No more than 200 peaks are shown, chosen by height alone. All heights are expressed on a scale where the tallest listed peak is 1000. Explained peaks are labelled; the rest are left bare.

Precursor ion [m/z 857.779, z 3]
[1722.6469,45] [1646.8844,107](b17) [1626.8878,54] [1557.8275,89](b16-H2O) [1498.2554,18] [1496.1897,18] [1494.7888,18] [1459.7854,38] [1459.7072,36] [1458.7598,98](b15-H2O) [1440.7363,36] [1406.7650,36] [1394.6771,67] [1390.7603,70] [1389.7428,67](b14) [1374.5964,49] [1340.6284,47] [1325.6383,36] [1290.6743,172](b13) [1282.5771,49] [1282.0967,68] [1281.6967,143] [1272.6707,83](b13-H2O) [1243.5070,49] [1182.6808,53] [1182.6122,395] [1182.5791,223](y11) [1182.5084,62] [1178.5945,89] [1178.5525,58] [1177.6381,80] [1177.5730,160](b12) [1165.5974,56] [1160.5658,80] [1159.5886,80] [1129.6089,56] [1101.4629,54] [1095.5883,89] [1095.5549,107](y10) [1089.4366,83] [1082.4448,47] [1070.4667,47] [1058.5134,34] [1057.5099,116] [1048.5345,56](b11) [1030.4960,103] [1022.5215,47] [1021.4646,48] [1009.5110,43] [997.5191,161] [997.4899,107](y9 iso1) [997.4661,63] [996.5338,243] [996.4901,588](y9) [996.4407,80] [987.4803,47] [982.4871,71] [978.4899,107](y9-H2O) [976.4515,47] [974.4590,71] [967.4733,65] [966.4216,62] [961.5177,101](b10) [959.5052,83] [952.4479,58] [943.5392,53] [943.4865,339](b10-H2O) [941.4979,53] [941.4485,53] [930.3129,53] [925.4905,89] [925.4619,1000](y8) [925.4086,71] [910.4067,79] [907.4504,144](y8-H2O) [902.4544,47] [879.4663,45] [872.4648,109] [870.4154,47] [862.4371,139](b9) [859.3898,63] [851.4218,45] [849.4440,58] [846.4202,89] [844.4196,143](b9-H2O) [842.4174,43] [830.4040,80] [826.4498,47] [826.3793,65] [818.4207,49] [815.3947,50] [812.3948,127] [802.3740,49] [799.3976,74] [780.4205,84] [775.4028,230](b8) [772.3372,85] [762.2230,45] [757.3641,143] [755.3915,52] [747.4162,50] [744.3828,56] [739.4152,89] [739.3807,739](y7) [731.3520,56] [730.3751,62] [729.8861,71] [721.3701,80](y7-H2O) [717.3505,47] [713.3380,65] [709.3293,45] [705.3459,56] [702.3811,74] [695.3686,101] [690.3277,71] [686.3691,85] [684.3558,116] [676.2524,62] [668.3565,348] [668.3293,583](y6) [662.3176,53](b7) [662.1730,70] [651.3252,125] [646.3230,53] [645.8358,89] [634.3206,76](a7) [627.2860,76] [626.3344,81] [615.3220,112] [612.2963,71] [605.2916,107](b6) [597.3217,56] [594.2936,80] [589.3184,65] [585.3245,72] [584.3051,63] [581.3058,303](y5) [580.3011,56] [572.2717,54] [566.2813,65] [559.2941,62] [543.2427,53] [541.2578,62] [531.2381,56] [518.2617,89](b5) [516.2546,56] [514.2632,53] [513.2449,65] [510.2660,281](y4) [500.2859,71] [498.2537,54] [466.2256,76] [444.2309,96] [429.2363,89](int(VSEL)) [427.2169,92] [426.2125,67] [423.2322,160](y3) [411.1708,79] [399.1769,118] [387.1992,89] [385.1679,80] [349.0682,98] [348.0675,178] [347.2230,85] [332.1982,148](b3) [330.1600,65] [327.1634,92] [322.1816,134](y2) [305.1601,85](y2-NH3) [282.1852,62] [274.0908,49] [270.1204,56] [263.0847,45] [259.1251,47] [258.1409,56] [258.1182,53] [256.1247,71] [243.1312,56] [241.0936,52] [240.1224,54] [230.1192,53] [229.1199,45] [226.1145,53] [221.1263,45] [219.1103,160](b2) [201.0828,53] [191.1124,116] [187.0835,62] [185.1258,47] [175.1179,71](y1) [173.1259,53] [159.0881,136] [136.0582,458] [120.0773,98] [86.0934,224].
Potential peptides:
1. FAIADSGLSVSELVSVAWASASTFR	very strong
Theoretical neutral mass: 2570.3017 Da
Intensity explained: 37%
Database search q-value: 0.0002
Source protein: Catalase-peroxidase 1 (katG1, Q7A978)
Protein positions: 455-479

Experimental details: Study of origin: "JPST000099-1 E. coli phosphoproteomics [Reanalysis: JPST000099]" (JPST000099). Organism: Escherichia coli. Protein digestion was performed with trypsin. Acquisition was done on TripleTOF 5600.